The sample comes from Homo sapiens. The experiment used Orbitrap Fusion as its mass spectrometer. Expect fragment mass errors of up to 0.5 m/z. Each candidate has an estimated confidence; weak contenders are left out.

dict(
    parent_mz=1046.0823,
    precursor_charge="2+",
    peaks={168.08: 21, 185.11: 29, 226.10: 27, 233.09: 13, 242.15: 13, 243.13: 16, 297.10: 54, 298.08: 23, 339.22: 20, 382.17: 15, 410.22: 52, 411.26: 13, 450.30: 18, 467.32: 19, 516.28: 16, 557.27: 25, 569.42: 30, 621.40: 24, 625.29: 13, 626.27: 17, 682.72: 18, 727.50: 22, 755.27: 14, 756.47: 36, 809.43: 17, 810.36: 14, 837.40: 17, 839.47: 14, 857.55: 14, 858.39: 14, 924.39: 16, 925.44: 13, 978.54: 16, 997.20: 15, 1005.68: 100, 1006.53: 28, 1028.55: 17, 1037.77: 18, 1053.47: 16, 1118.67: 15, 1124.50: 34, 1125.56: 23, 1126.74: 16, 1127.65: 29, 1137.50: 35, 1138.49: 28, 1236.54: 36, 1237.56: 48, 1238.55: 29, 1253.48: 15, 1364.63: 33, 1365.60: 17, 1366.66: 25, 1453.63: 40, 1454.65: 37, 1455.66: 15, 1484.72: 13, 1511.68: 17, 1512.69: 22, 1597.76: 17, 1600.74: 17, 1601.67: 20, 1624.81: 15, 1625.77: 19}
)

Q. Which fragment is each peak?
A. y(11)-NH3 at 1237.56, b(13)++ at 756.47, b(11) at 1236.54, b(10) at 1137.50, b(12) at 1364.63, b(10)++ at 569.42, y(11)-NH3 isotope at 1238.55, b(10) isotope at 1138.49, y(2) at 226.10, y(12)-NH3 at 1366.66, b(5) at 621.40, y(6) at 727.50, y(3) at 339.22, y(4) at 467.32, y(4)-NH3 at 450.30, b(12) isotope at 1365.60, b(13) at 1511.68, b(7) at 837.40, a(7) at 809.43, b(14) at 1624.81

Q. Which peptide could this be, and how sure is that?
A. R[Label:13C(6)15N(4)]VEILSEGNEVQFIQLAK[Label:13C(6)15N(2)]
P(correct): 0.99

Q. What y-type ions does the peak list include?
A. y2, y3, y4 and y6.

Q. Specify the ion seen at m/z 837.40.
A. It is b(7) at m/z 837.40: the first 7 residues (RVEILSE), charge 1+.